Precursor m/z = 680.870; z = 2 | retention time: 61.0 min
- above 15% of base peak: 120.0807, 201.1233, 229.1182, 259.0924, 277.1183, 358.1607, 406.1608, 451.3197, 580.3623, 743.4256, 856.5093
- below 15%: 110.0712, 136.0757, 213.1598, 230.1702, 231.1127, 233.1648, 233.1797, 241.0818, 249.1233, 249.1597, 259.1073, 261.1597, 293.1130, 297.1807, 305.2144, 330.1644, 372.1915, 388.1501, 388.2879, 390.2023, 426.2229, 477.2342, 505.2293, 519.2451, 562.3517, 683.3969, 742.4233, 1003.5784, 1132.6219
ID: VEEFLYEK[+304.2071] (confidence 99%)
Modified residues: a TMTpro tag on K8; Formula: C58[13C]7H98N10[15N]2O19; Monoisotopic mass: 1359.7247 Da; Share of listed intensity explained: 93%; Cleavages seen: 6 of 7; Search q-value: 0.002; Protein's organism: Rattus norvegicus; Precursor neutral mass: 1359.725 Da; Order taken from the database: V1-E2
Fragment annotation: 120.0807 (immonium F), 136.0757 (immonium Y), 201.1233 (a2), 229.1182 (b2), 233.1648 (int. FL-28), 241.0818 (int. EE-18), 249.1233 (int. EF-28), 259.0924 (int. EE), 259.1073 (int. EF-18), 261.1597 (int. FL), 277.1183 (int. EF), 293.1130 (int. YE), 305.2144 (intact tag), 330.1644 (a3), 358.1607 (b3), 372.1915 (int. EFL-18), 388.1501 (int. EEF-18), 390.2023 (int. EFL), 406.1608 (int. EEF), 451.3197 (y1), 477.2342 (a4), 505.2293 (b4), 519.2451 (int. EEFL), 562.3517 (y2-18), 580.3623 (y2), 743.4256 (y3), 856.5093 (y4), 1003.5784 (y5), 1132.6219 (y6)

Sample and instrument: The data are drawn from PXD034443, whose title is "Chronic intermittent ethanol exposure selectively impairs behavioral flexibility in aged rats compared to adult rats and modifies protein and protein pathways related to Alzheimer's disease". The material is from Rattus norvegicus. Sample conditions: material: hippocampus; time: young adult (8 weeks old at start); tmt mix: ethanol gavage and water gavage rats; fraction: 12. Peptides were generated by digestion with trypsin. Data were collected on Q Exactive HF.